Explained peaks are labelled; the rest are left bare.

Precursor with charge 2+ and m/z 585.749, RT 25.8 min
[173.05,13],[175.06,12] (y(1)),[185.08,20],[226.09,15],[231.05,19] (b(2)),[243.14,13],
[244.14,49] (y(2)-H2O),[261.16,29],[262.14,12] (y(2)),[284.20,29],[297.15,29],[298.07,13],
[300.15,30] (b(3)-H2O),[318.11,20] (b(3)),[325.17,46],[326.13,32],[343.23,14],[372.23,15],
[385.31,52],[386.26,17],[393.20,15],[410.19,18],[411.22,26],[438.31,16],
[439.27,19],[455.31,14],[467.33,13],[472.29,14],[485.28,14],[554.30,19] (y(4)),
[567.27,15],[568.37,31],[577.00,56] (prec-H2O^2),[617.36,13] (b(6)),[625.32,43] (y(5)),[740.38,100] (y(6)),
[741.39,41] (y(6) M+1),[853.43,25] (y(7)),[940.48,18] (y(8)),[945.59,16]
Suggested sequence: DDSIDAEYSR (99%)
PTMs: none
Formula: C47H71N13O22
Monoisotopic mass: 1169.4837 Da
Matched intensity: 46%

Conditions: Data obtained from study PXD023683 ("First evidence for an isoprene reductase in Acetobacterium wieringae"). Sample details: organism: enrichment culture (Acetobacterium wieringae and Comamonas sp.); material: cells; medium: H2/bicarbonate minimal medium; treatment: no isoprene; time: 10 days. Cleavage enzyme: trypsin. The mass spectrometer used was Orbitrap Fusion Lumos, with HCD as the fragmentation method. Fragments were measured at unit resolution, so match them within 0.5 m/z.